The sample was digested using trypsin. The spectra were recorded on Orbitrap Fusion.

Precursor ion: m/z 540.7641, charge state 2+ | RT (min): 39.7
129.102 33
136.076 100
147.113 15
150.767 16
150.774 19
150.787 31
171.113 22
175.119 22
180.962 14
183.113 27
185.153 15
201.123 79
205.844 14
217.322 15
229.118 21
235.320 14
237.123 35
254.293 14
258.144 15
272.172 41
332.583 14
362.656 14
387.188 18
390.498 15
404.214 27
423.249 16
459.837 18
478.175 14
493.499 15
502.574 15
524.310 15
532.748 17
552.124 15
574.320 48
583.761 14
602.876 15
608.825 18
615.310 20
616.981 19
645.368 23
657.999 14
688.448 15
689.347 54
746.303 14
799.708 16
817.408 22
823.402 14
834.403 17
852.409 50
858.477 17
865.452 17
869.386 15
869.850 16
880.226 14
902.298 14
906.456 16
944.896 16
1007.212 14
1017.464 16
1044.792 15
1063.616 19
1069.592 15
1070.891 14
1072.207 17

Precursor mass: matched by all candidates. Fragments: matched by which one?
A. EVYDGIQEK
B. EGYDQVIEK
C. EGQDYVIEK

A. Matched b and y ions: 6 for A, 1 for B and 1 for C.

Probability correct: 99%
Peak assignments: y1-H2O+ 129.102; imm. Y 136.076; y1+ 147.113; a2+ 201.123; b2+ 229.118; y2-H2O+ 258.144; y3-NH3+ 387.188; y3+ 404.214; y5+ 574.320; y6+ 689.347; y7-H2O+ 834.403; y7+ 852.409